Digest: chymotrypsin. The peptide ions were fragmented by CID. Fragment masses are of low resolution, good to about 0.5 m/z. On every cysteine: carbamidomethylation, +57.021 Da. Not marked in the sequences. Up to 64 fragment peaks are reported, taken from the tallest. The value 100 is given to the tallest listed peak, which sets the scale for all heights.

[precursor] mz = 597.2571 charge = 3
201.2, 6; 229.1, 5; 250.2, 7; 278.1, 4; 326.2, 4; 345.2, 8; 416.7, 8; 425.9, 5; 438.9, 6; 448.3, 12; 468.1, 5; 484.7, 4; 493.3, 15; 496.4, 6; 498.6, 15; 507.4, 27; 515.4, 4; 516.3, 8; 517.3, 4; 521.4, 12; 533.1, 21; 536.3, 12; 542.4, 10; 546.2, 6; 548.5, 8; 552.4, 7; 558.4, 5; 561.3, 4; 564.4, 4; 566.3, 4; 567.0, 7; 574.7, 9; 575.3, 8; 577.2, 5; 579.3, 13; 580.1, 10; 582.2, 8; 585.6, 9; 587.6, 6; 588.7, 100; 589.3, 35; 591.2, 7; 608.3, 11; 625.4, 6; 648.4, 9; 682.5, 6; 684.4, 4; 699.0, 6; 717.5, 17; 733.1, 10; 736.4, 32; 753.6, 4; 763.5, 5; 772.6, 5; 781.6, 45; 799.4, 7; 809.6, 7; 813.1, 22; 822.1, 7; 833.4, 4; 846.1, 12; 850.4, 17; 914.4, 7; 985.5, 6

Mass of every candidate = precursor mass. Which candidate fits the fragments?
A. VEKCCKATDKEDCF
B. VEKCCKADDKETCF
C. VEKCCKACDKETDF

It's B: VEKCCKADDKETCF.

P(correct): 99%
Fragment assignments:
326.2  y2
684.4  y5
799.4  y6
914.4  y7
985.5  y8
493.3  y8++
717.5  y11++
781.6  y12++
521.4  y12+++
846.1  y13++
229.1  b2
438.9  b7++
496.4  b8++
682.5  b11++
733.1  b12++
813.1  b13++
542.4  b13+++
201.2  a2